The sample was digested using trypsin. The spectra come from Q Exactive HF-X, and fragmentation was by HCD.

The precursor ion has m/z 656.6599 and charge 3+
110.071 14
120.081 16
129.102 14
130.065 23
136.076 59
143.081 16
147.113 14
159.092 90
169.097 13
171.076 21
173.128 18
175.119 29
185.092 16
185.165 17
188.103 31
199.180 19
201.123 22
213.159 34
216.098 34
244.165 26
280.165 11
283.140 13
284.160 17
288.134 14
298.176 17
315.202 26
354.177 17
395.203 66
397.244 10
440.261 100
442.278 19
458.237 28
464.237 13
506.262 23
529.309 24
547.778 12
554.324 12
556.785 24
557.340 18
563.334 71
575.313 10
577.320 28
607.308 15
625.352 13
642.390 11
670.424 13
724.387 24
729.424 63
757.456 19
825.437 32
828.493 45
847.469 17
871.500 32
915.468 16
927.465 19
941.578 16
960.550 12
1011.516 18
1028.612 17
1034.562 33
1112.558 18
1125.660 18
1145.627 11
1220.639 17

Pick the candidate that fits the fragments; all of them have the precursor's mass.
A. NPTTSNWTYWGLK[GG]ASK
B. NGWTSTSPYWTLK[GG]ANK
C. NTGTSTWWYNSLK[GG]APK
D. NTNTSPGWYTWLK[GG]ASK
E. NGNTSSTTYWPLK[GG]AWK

C, peptide NTGTSTWWYNSLK[GG]APK.

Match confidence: confident, 99%
Peak labels: 129.102 [y1-H2O], 136.076 [imm Y], 147.113 [y1], 159.092 [imm W], 188.103 [a2], 216.098 [b2], 244.165 [y2], 298.176 [y3-NH3], 315.202 [y3], 557.340 [y4], 670.424 [y5], 757.456 [y6], 871.500 [y7], 927.465 [y15++], 1034.562 [y8], 1220.639 [y9]
Probably co-isolated: TSPSLVSLSGPLR/2 at m/z 657.38, with 175.119 [y1], 442.278 [y4], 529.309 [y5], 642.390 [y6], 729.424 [y7], 828.493 [y8], 941.578 [y9], 1028.612 [y10], 1125.660 [y11]